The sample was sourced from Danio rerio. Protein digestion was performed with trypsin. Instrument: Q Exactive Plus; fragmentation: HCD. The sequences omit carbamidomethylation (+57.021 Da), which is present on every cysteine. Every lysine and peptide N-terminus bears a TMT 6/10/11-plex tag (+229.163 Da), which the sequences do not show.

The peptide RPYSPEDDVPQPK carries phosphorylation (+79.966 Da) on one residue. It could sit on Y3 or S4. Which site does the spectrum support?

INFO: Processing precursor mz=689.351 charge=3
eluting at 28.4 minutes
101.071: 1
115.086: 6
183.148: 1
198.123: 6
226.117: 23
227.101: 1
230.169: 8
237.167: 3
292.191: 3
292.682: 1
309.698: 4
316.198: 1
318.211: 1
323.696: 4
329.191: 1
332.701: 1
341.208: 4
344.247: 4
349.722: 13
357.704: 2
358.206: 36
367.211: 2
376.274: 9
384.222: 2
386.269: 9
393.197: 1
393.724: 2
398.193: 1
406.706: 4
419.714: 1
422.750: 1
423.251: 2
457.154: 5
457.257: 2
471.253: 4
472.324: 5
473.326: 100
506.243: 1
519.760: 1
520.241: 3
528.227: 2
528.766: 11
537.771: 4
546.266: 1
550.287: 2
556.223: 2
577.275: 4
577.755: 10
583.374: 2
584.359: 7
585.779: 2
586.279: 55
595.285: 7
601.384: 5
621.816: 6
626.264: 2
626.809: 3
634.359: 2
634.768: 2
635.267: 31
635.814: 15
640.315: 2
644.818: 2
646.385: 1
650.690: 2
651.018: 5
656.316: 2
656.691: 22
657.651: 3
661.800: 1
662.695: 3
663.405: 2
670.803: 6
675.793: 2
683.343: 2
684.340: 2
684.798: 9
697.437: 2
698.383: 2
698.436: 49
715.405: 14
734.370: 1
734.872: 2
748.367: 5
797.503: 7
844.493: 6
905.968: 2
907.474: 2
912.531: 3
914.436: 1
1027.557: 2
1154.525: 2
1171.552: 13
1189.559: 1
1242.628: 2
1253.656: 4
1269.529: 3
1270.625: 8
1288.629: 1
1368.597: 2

The residue carrying it is S4: RPYS[Phospho]PEDDVPQPK. Take b3++ at 323.696 and b3 at 646.385: this evidence fits S4 and not Y3.

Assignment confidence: very high, 99%
Annotated peaks: 101.071: imm Q, 198.123: int. PQ-CO, 226.117: int. PQ, 227.101: int. PE, 230.169: whole tag, 237.167: y2++, 292.682: y3-NH3++, 323.696: b3++, 341.208: y4-NH3++, 349.722: y4++, 358.206: b4-H3PO4++, 376.274: y1, 386.269: b1, 398.193: b4-H2O++, 457.154: int. PEDD, 471.253: b6-H3PO4++, 473.326: y2, 520.241: b6++, 528.766: b7-H3PO4++, 556.223: int. PEDDV, 577.755: b7++, 583.374: y3-H2O, 584.359: y3-NH3, 586.279: b8-H3PO4++, 601.384: y3, 626.264: b8-H2O++, 635.267: b8++, 635.814: b9-H3PO4++, 646.385: b3, 656.691: precursor-H3PO4+++, 675.793: b9-H2O++, 683.343: precursor-H2O+++, 684.340: b10-H3PO4++, 684.798: b9++, 698.436: y4, 715.405: b4-H3PO4, 748.367: b11-H3PO4++, 797.503: y5, 912.531: y6, 1027.557: y7, 1171.552: b8-H3PO4, 1253.656: y9, 1269.529: b8, 1270.625: b9-H3PO4, 1368.597: b9